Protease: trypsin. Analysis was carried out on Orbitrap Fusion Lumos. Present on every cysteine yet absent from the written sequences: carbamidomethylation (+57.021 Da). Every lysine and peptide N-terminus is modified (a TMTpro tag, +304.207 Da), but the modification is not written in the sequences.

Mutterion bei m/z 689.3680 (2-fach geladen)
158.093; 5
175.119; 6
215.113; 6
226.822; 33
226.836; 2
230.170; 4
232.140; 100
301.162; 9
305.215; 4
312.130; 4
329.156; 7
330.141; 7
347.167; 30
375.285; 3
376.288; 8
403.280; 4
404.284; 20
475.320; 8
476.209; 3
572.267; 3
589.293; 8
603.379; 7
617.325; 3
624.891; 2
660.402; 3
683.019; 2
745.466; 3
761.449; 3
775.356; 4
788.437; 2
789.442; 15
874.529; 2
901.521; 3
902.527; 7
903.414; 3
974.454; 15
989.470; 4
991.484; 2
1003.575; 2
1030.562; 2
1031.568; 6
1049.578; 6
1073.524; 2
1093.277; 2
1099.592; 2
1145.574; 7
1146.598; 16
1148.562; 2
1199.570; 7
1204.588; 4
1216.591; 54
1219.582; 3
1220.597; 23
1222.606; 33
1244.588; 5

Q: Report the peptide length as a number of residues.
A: The peptide is 10 residues long.

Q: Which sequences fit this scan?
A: VAQGELEN[+0.9840]GR 0.99

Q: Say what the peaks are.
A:
ion	m/z
y2	232.140
y3	347.167
b1	404.284
b8	1146.598
y9	974.454
b5	789.442
y5	589.293
b2	475.320
a1	376.288
y3-NH3	330.141
b3	603.379
b6	902.527
y3-H2O	329.156
b7	1031.568
y1	175.119
y2-NH3	215.113
y1-NH3	158.093
y7	775.356
tag ion	305.215
y4	476.209
y5-NH3	572.267
a5	761.449
b4	660.402
y8	903.414
a7	1003.575
a6	874.529

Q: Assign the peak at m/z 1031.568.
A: mz=1031.568; ion=b7; description=the first 7 residues (VAQGELE), charge 1+

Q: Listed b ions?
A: b1, b2, b3, b4, b5, b6, b7 and b8.